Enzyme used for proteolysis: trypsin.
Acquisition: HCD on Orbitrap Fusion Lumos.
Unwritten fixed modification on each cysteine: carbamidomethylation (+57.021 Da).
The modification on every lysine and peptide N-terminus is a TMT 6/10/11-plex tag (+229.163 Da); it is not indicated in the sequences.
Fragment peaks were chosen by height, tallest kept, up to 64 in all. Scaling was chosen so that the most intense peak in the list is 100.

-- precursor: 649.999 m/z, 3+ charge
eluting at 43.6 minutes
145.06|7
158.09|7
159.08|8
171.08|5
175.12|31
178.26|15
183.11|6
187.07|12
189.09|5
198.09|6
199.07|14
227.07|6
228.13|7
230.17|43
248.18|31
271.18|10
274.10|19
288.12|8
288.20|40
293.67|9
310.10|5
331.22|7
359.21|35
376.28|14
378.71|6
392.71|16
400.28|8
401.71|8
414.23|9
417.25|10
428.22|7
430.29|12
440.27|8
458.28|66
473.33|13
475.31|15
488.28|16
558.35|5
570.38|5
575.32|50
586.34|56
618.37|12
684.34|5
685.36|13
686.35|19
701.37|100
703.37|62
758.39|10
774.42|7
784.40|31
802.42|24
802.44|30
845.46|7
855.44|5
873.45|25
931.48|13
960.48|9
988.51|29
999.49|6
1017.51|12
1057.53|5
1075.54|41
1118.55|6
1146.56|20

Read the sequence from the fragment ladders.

A precursor at m/z 649.999 with charge 3+ means a neutral mass of 1946.975 Da.

Reading from the C-terminal end, the y series starts at water plus a proton (19.018):
y1 175.12: +156.10 = R
y2 288.20: +113.08 = L/I
y3 417.25: +129.05 = E
y4 488.28: +71.03 = A
y5 575.32: +87.04 = S
y6 703.37: +128.05 = Q
y7 802.44: +99.07 = V
y8 931.48: +129.04 = E
y9 988.51: +57.03 = G
y10 1075.54: +87.03 = S
Last y -> MH+ (whole peptide): 872.44 = a gap of unknown composition

Series: b; read from: N-terminus; start: a proton (1.007):
b1 359.21: +358.20 = E with the terminal +229.16
b2 458.28: +99.07 = V
b3 586.34: +128.06 = Q
b4 701.37: +115.03 = D
b5 802.42: +101.05 = T
b6 873.45: +71.03 = A
b7 960.48: +87.03 = S
b8 1017.51: +57.03 = G
b9 1146.56: +129.05 = E

Answer: the peptide is EVQDTASGEVQSAELR, with calculated mass 1946.975 Da. The ladders do not distinguish L from I.

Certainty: secure
Peak identities: internal SG = 145.06 | y1-NH3 = 158.09 | internal AS = 159.08 | y1 = 175.12 | internal GE = 187.07 | internal VQ = 228.13 | cleaved tag = 230.17 | y2-NH3 = 271.18 | internal SGE = 274.10 | internal DTA = 288.12 | y2 = 288.20 | a1 = 331.22 | b1 = 359.21 | y3 = 417.25 | a2 = 430.29 | b2-H2O = 440.27 | b2 = 458.28 | y4 = 488.28 | a3 = 558.35 | y5 = 575.32 | b3 = 586.34 | b4-NH3 = 684.34 | y6-H2O = 685.36 | y6-NH3 = 686.35 | b4 = 701.37 | y6 = 703.37 | a5 = 774.42 | b5-H2O = 784.40 | b5 = 802.42 | y7 = 802.44 | a6 = 845.46 | b6-H2O = 855.44 | b6 = 873.45 | y8 = 931.48 | b7 = 960.48 | y9 = 988.51 | b8-H2O = 999.49 | b8 = 1017.51 | y10-H2O = 1057.53 | y10 = 1075.54 | a9 = 1118.55 | b9 = 1146.56